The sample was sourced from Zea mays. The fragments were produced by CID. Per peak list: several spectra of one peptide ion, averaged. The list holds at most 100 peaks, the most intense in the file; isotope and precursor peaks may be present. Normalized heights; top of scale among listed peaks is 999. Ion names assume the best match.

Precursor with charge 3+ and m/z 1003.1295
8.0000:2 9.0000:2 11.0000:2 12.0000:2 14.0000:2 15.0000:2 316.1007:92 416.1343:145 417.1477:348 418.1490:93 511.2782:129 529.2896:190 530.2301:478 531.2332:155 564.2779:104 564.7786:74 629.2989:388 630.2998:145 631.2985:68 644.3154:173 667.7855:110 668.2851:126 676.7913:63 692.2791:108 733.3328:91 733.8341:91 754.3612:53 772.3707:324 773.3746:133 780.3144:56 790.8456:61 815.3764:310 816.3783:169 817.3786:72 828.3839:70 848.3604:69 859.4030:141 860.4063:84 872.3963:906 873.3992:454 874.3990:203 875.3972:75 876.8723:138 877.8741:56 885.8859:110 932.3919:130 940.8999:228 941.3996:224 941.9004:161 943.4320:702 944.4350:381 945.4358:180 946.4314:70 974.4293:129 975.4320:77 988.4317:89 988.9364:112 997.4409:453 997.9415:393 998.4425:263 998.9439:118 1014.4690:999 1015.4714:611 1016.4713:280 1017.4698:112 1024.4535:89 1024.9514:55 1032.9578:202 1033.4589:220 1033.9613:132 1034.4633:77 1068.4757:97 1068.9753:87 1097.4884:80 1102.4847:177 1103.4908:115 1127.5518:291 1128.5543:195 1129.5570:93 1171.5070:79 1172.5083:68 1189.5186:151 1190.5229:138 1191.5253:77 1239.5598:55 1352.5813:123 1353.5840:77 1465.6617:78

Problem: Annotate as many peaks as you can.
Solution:
316.1007: y2
416.1343: int DDGQ
417.1477: y3
418.1490: int SDQS
511.2782: b6-H2O
529.2896: b6
530.2301: y4
531.2332: y4 iso1
564.2779: y10++
564.7786: y10++ iso1
629.2989: y5
630.2998: y5 iso1
631.2985: y5 iso2
644.3154: b7
754.3612: b8-H2O
772.3707: b8
773.3746: b8 iso1
815.3764: y6
816.3783: y6 iso1
817.3786: y6 iso2
828.3839: y15++
859.4030: b9
860.4063: b9 iso1
872.3963: y7
873.3992: y7 iso1
874.3990: y7 iso2
875.3972: y7 iso3
943.4320: y8
944.4350: y8 iso1
945.4358: y8 iso2
946.4314: a10
974.4293: b10
975.4320: b10 iso1
997.4409: p-NH3+++
1014.4690: y9
1015.4714: y9 iso1
1016.4713: y9 iso2
1017.4698: y9 iso3
1102.4847: b11
1103.4908: b11 iso1
1127.5518: y10
1128.5543: y10 iso1
1129.5570: y10 iso2
1171.5070: b12-H2O
1172.5083: b12-H2O iso1
1189.5186: b12
1190.5229: b12 iso1
1191.5253: b12 iso2
1352.5813: b13
1353.5840: b13 iso1
1465.6617: b14

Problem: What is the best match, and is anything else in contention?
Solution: VVSGSVDQSDQSYLDDGQIAAGWVLTC[Carbamidomethyl]H
Conf.: very strong

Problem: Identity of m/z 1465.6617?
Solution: m/z 1465.6617, ion b14, the first 14 residues (VVSGSVDQSDQSYL), charge 1+.

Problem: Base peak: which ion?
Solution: The peak at m/z 1014.4690 is y9: the last 9 residues (AAGWVLTCH), charge 1+.